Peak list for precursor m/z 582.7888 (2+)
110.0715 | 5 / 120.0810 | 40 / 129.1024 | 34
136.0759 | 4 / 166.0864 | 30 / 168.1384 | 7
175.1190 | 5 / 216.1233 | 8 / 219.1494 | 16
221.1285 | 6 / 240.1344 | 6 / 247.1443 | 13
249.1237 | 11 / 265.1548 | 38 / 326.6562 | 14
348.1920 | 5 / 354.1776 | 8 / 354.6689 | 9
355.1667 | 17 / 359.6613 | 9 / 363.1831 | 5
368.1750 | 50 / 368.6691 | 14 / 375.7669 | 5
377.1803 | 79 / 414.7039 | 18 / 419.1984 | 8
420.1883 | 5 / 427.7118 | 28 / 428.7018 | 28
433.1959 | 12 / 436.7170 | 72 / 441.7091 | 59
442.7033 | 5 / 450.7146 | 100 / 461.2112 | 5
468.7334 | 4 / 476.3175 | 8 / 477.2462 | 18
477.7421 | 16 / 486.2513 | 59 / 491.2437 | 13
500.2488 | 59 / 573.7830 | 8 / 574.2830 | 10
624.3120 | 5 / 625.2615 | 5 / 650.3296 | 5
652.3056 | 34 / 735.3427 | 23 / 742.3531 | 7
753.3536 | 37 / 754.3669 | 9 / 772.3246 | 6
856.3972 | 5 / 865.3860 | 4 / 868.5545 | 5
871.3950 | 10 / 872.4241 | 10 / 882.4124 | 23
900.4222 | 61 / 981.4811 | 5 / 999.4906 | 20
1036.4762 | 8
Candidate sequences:
1) KEQEHTFVF (prob. 99%)
Mods: none; Elemental formula: C54H77N13O16; Precursor mass error: +1.7 ppm; Explained intensity: 63%; Backbone bonds with an ion: 6 of 8; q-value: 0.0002; Source protein: Band 4.1-like protein 5 (EPB41L5, Q9HCM4); Order not fixed by the main ion series: E2-E4
Peak identities:
110.0715 | 5 H immonium / 120.0810 | 40 F immonium / 129.1024 | 34 ?
136.0759 | 4 ? / 166.0864 | 30 y1 / 168.1384 | 7 ?
175.1190 | 5 ? / 216.1233 | 8 ? / 219.1494 | 16 ?
221.1285 | 6 ? / 240.1344 | 6 b2-H2O / 247.1443 | 13 y2-H2O
249.1237 | 11 b4-H2O 2+ / 265.1548 | 38 y2 / 326.6562 | 14 b5 2+
348.1920 | 5 internal-TFV / 354.1776 | 8 ? / 354.6689 | 9 ?
355.1667 | 17 ? / 359.6613 | 9 ? / 363.1831 | 5 ?
368.1750 | 50 b6-H2O 2+ / 368.6691 | 14 b6-NH3 2+ / 375.7669 | 5 ?
377.1803 | 79 b6 2+ / 414.7039 | 18 ? / 419.1984 | 8 ?
420.1883 | 5 ? / 427.7118 | 28 ? / 428.7018 | 28 ?
433.1959 | 12 ? / 436.7170 | 72 ? / 441.7091 | 59 b7-H2O 2+
442.7033 | 5 ? / 450.7146 | 100 b7 2+ / 461.2112 | 5 ?
468.7334 | 4 ? / 476.3175 | 8 ? / 477.2462 | 18 ?
477.7421 | 16 ? / 486.2513 | 59 ? / 491.2437 | 13 b8-H2O 2+
500.2488 | 59 b8 2+ / 573.7830 | 8 precursor-H2O 2+ / 574.2830 | 10 precursor-H2O 2+ iso1
624.3120 | 5 a5 / 625.2615 | 5 ? / 650.3296 | 5 y5
652.3056 | 34 b5 / 735.3427 | 23 b6-H2O / 742.3531 | 7 ?
753.3536 | 37 b6 / 754.3669 | 9 ? / 772.3246 | 6 ?
856.3972 | 5 ? / 865.3860 | 4 ? / 868.5545 | 5 ?
871.3950 | 10 ? / 872.4241 | 10 a7 / 882.4124 | 23 b7-H2O
900.4222 | 61 b7 / 981.4811 | 5 b8-H2O / 999.4906 | 20 b8
1036.4762 | 8 y8

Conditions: Source organism: Homo sapiens. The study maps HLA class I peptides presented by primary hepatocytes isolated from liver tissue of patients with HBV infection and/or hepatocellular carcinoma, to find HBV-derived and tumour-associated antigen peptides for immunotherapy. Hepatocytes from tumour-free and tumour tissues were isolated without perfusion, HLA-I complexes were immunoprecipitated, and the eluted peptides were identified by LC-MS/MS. Experimental condition: extract: HLA-I bound peptides (immunoprecipitation). Take into account that no protease digestion was applied to these peptides. Instrument used: Orbitrap Fusion Lumos. Fragmentation used: HCD.